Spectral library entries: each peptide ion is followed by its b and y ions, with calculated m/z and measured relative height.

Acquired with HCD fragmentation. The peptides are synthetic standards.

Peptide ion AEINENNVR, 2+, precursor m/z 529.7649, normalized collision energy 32
175.119	8	y1
201.087	45	b2
274.187	4	y2
373.183	3	y6++
388.230	6	y3
502.273	21	y4
631.316	33	y5
745.359	100	y6
858.443	54	y7

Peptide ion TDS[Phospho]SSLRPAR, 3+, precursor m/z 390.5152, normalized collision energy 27
172.108	3	y3++
175.119	45	y1
217.082	37	b2
250.159	6	y4++
306.701	14	y5++
343.209	43	y3
350.217	46	y6++
393.733	100	y7++
477.232	82	y8++
534.745	26	y9++

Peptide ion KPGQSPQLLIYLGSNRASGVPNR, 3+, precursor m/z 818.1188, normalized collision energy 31
175.119	27	y1
226.155	36	b2
386.215	18	y3
498.267	18	b5
695.863	18	y13++
752.405	18	y14++
808.947	27	y15++
865.489	18	y16++
978.045	100	y18++
1021.561	45	y19++
1085.590	18	y20++
1114.101	55	y21++
1162.627	64	y22++

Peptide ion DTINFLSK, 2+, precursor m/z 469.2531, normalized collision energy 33
147.113	16	y1
217.082	41	b2
234.145	60	y2
347.229	35	y3
361.216	1	y6++
444.209	5	b4
494.297	35	y4
608.340	100	y5
721.424	75	y6
822.472	2	y7

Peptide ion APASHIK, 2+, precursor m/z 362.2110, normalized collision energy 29
147.113	14	y1
169.097	13	b2
260.197	8	y2
326.692	100	y6++
397.256	6	y3
464.225	2	b5
484.288	19	y4
555.325	52	y5
652.378	14	y6

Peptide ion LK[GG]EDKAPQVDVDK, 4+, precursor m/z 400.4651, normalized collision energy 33
147.113	70	y1
243.140	10	b3++
262.140	100	y2
356.229	13	b2
361.208	57	y3
400.711	57	y7++
448.745	12	b7++
476.235	83	y4
485.272	16	b3
500.277	5	y9++
512.775	7	b8++
575.304	72	y5
600.299	8	b4
622.312	4	y11++
703.362	27	y6
728.394	6	b5
799.431	27	b6
800.415	39	y7
871.452	7	y8